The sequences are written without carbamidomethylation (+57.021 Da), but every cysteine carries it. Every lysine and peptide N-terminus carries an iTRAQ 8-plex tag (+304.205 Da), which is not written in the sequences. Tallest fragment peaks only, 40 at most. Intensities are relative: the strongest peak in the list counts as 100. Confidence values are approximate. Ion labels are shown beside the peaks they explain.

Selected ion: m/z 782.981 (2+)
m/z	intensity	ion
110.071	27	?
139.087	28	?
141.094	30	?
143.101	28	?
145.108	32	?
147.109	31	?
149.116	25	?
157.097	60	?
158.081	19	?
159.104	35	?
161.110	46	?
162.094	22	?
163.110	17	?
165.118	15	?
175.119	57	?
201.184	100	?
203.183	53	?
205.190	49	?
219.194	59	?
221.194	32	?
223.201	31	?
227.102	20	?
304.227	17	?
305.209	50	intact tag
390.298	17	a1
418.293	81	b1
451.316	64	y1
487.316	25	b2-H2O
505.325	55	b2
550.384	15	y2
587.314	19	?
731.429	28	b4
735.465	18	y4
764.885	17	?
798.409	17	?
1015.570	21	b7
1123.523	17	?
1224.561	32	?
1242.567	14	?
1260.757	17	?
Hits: {"LSPEVANVK": 0.99}
Formula: C56[13C]14H121N17[15N]2O20
Share of listed intensity explained: 28%
Protein: ABC transporter domain-containing protein (PHATRDRAFT_50537, B7GEF1)
Position in protein: 603-611
Organism: Phaeodactylum tricornutum
Order not shown by the fragments: P3-E4, A6-N7

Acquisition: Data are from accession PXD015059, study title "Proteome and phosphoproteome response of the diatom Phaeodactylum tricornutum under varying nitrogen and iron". Sample: Phaeodactylum tricornutum. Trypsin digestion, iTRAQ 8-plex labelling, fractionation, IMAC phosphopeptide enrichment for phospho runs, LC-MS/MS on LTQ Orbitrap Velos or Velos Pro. The sample: material: cells. Cleavage enzyme: trypsin. Measurements were performed with LTQ Orbitrap Velos as the instrument.